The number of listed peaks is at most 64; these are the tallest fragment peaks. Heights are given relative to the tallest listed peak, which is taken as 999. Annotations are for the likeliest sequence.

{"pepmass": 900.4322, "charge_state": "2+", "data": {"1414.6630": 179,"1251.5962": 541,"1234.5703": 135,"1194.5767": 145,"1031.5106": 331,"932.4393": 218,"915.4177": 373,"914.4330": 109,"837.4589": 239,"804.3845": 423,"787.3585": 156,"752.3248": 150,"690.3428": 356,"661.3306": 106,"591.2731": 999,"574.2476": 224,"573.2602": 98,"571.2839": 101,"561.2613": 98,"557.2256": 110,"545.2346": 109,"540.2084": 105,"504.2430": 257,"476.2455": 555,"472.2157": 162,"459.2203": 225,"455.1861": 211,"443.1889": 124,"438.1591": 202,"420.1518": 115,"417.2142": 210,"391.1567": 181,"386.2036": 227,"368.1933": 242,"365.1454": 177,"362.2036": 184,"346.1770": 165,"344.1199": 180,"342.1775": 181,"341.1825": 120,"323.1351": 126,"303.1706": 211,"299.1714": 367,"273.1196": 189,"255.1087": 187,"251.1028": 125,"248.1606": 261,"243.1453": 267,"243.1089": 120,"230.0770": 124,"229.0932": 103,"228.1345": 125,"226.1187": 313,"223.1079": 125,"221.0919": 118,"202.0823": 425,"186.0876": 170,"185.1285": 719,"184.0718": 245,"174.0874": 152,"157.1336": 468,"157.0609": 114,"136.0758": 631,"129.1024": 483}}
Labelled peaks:
248.16 y2 +KT
362.20 y3 +N
476.25 y4 +N
591.27 y5 +N(deam)
690.34 y6 +V
804.38 y7 +N
932.44 y8 +Q
1031.51 y9 +V
1194.58 y10 +Y
1251.60 y11 +G
1414.66 y12 +Y
185.13 b2 +LA
299.17 b3 +N
386.20 b4 +S
459.22 y4-NH3
573.26 y5-H2O
574.25 y5-NH3
787.36 y7-NH3
914.43 y8-H2O
915.42 y8-NH3
1234.57 y11-NH3
368.19 b4-H2O
752.32 b7-NH3
157.13 a2
174.09 int(NS-CO)
184.07 int(NS-H2O)
186.09 int(AN)
202.08 int(NS)
221.09 int(YG)
223.11 int(SY-CO)
228.13 int(VQ)
229.09 int(NN)
230.08 int(N(deam)N)
243.11 int(QN)
243.15 int(NK)
251.10 int(SY)
255.11 int(ANS-H2O)
273.12 int(ANS)
342.18 int(VQN)
344.12 int(N(deam)NN)
365.15 int(NSY)
443.19 int(NVN(deam)N)
472.22 int(N(deam)NNK)
136.08 immonium Y
Potential peptides:
1. LANSYGYVQNVN(deam)NNKT (probable, 95%)
Mods: deamidation on N12 | Calculated mass: 1798.8486 Da | Mass error: +0.7 ppm | Matched intensity: 76% | Residues whose order the peaks leave open: L1-A2, K15-T16

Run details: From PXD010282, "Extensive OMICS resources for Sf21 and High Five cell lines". Species in the dataset: Spodoptera frugiperda and Trichoplusia ni. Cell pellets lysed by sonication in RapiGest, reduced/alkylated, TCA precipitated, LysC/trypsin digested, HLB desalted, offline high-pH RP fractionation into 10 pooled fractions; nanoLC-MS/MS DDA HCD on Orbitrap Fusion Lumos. Conditions of this sample: strain: Sf21; material: cells; extract: tryptic peptides, high pH reversed-phase prefractionated; method: MaxQuant Andromeda peak list, HCD FTMS. Digestion was done with trypsin. Multiply charged fragments may be listed at their singly charged m/z, since the data were charge-deconvoluted.